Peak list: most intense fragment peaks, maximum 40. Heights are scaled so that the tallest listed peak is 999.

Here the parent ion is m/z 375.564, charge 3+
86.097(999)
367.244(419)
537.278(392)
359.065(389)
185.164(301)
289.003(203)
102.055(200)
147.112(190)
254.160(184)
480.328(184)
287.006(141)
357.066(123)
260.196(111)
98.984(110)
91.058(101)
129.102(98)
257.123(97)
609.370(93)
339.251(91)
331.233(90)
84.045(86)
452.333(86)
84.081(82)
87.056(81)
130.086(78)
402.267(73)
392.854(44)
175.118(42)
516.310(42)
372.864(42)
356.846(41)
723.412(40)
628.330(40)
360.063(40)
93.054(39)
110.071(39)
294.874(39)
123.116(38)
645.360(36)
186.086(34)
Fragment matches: immonium E-H2O = 84.045, immonium K-NH3 = 84.081, immonium L/I = 86.097, immonium N = 87.056, immonium E = 102.055, y1-H2O = 129.102, y1-NH3 = 130.086, y1 = 147.112, b3-H2O(2+) = 175.118, int NA = 186.086, b2 = 254.160, int NAA = 257.123, y2 = 260.196, y3 = 331.233, a3 = 339.251, b3 = 367.244, y4 = 402.267, a4 = 452.333, b4 = 480.328, y5 = 516.310, b5 = 609.370, y6-NH3 = 628.330, y6 = 645.360, b6 = 723.412
Peptide: RPILENAALK 99%
Modifications: none | Calculated monoisotopic mass: 1123.6713 Da | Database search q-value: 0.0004 | Residues whose order the peaks leave open: R1-P2

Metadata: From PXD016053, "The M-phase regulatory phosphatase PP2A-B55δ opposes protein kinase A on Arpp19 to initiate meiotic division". The sample was sourced from Xenopus laevis. The study asks which phosphatase dephosphorylates Arpp19 at serine 109 to release Xenopus oocytes from prophase arrest in response to progesterone, and identifies PP2A-B55δ. Proteomic analysis by LC-MS/MS was used in support of this work. Protein cleavage by trypsin. The data come from Q Exactive Plus.